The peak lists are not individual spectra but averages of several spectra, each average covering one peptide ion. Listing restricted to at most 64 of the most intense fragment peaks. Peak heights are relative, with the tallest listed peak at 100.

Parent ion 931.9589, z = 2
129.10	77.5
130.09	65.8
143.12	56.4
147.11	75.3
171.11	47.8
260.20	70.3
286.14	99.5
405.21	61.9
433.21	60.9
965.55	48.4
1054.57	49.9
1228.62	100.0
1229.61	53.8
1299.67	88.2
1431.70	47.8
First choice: AVDFMASSQAFREYLK, probability 99%
Modifications: none
Elemental formula: C84H127N21O25S
Share of listed intensity explained: 90%
Cleavages seen: 8 of 15
Order not fixed by the main ion series: A1-V2, Q9-Y14
Peak labels: 129.10 is y1-H2O+, 130.09 is y1-NH3+, 143.12 is a2+, 147.11 is y1+, 171.11 is b2+, 260.20 is y2+, 286.14 is b3+, 405.21 is a4+, 433.21 is b4+, 1054.57 is y8+, 1228.62 is y10+, 1229.61 is y10+ isotope, 1299.67 is y11+

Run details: The biological material was derived from Escherichia coli. Fragmentation type: HCD.